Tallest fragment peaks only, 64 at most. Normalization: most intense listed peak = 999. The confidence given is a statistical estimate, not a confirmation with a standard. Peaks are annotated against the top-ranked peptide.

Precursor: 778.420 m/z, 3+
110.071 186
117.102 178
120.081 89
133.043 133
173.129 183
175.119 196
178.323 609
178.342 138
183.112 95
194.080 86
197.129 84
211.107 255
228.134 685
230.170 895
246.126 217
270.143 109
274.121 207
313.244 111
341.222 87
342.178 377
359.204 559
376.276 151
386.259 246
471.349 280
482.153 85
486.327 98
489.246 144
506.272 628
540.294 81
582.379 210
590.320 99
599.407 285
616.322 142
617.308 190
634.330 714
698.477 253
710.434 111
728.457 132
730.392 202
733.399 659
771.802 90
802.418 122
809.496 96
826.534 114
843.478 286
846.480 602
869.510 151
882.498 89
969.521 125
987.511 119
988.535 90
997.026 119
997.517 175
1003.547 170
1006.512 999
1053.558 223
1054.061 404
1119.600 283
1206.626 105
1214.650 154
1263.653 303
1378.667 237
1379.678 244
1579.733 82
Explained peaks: 175.119 y1 +R, 359.204 y3 +PS, 506.272 y4 +F, 634.330 y5 +Q, 733.399 y6 +V, 846.480 y7 +L, 1006.512 y8 +C[Carbamidomethyl], 1119.600 y9 +L, 1206.626 y10 +S, 1263.653 y11 +G, 1378.667 y12 +D, 997.026 y15(2+) +K[TMT6plex]QE, 1053.558 y16(2+) +L, 228.134 b2 +VQ, 341.222 b3 +L, 698.477 b4 +K[TMT6plex], 826.534 b5 +Q, 1214.650 b9, 342.178 y3-17, 489.246 y4-17, 616.322 y5-18, 617.308 y5-17, 211.107 b2-17, 809.496 b5-17, 246.126 int(LC[Carbamidomethyl]-28), 274.121 int(LC[Carbamidomethyl]), 471.349 int(LK[TMT6plex]), 486.327 int(K[TMT6plex]Q), 599.407 int(QLK[TMT6plex]), 730.392 int(K[TMT6plex]QED), 120.081 Imm-F, 133.043 Imm-C(cam), 230.170 whole tag, 1054.061 y16(2+)+i, 1379.678 y12+i
Ranked matches:
1. VQLK[TMT6plex]QEDGSLC[Carbamidomethyl]LVQFPSR, probability 0.99
Molecular formula: C99[13C]4H170N27[15N]O31S; Calculated mass: 2332.2412 Da; Bonds covered: 15 of 17; From protein: Signal recognition particle 19 kDa protein (SRP19, P09132); Position in protein: 84-101; Protein's organism: Homo sapiens; Order taken from the database: V1-Q2, P16-S17

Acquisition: This one is from Homo sapiens. Conditions of this sample: material: cultured cells. Proteolysis: trypsin. The spectra come from Orbitrap Fusion Lumos, and fragmentation was by HCD.